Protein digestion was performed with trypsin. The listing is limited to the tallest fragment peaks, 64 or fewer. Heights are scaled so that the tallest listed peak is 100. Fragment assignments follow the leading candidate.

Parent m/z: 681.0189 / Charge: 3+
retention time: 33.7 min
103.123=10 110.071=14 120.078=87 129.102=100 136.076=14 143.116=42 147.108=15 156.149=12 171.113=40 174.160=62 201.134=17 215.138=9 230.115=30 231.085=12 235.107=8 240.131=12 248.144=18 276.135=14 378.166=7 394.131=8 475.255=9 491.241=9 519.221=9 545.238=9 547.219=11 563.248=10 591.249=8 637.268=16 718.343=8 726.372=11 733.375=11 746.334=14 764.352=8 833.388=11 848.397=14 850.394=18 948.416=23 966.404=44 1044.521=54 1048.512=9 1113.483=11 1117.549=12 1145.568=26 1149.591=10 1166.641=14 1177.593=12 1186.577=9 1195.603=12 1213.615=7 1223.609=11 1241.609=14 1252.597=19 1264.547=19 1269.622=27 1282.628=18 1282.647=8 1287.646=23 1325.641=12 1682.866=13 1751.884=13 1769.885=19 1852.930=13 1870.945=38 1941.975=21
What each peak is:
491.241 y4
733.375 y6 +LE
848.397 y7 +D
1044.521 y9 +PV
1145.568 y10 +T
1282.628 y11 +H
1682.866 y15
1769.885 y16 +S
1870.945 y17 +T
1941.975 y18 +A
171.113 b2 +VA
129.102 y1-H2O
1751.884 y16-H2O
1852.930 y17-H2O
143.116 a2
110.071 imm(H)
Candidate: VATSSSLLHTPVDLENETK 99%
Modified residues: none; Elemental formula: C87H145N23O33; Mass error: -1.3 ppm; Bond coverage: 10 of 18; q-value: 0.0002; Precursor neutral mass: 2040.035 Da; Cleavage: one end was not made by the enzyme